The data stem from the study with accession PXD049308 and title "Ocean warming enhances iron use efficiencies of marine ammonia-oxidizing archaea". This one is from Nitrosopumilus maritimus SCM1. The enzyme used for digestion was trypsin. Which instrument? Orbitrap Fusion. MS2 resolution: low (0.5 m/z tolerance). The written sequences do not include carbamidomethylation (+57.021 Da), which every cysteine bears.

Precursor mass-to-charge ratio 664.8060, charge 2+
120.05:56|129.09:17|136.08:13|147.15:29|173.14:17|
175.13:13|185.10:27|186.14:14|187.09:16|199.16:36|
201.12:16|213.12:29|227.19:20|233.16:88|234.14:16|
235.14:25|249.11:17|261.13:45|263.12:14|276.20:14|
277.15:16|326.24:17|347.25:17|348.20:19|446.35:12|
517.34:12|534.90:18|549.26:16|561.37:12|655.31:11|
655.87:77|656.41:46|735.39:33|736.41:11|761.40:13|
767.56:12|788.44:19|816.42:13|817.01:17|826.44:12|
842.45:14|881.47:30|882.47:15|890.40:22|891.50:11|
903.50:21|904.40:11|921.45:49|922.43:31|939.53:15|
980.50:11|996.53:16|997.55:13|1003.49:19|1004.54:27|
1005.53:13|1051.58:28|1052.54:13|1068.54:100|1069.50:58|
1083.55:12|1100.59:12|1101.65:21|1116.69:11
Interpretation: FIFGEGESDAEK [very high, 99%]
PTMs: none | Elemental formula: C59H85N13O22 | Mass error: +3.2 ppm | Matched intensity: 40% | Backbone bonds with an ion: 7 of 11 | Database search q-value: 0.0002 | From protein: Phosphomevalonate dehydratase large subunit (Nmar_0053, A9A544) | Location: 240-251 | Species: Nitrosopumilus maritimus | Neutral mass: 1327.597 Da | Order not shown by the fragments: F1-I2, G4-E5, G6-E7, S8-D9
What each peak is:
120.05:56 "unassigned"|129.09:17 "y1-H2O"|136.08:13 "unassigned"|147.15:29 "y1"|173.14:17 "unassigned"|
175.13:13 "unassigned"|185.10:27 "unassigned"|186.14:14 "unassigned"|187.09:16 "unassigned"|199.16:36 "unassigned"|
201.12:16 "unassigned"|213.12:29 "unassigned"|227.19:20 "unassigned"|233.16:88 "a2"|234.14:16 "unassigned"|
235.14:25 "unassigned"|249.11:17 "unassigned"|261.13:45 "b2"|263.12:14 "unassigned"|276.20:14 "y2"|
277.15:16 "unassigned"|326.24:17 "unassigned"|347.25:17 "y3"|348.20:19 "unassigned"|446.35:12 "unassigned"|
517.34:12 "unassigned"|534.90:18 "y10 2+"|549.26:16 "y5"|561.37:12 "unassigned"|655.31:11 "unassigned"|
655.87:77 "prec-H2O 2+"|656.41:46 "unassigned"|735.39:33 "y7"|736.41:11 "y7 isotope"|761.40:13 "unassigned"|
767.56:12 "unassigned"|788.44:19 "unassigned"|816.42:13 "unassigned"|817.01:17 "unassigned"|826.44:12 "unassigned"|
842.45:14 "unassigned"|881.47:30 "unassigned"|882.47:15 "unassigned"|890.40:22 "unassigned"|891.50:11 "unassigned"|
903.50:21 "unassigned"|904.40:11 "unassigned"|921.45:49 "y9"|922.43:31 "y9 isotope"|939.53:15 "unassigned"|
980.50:11 "unassigned"|996.53:16 "unassigned"|997.55:13 "unassigned"|1003.49:19 "unassigned"|1004.54:27 "unassigned"|
1005.53:13 "unassigned"|1051.58:28 "unassigned"|1052.54:13 "unassigned"|1068.54:100 "y10"|1069.50:58 "y10 isotope"|
1083.55:12 "unassigned"|1100.59:12 "unassigned"|1101.65:21 "unassigned"|1116.69:11 "unassigned"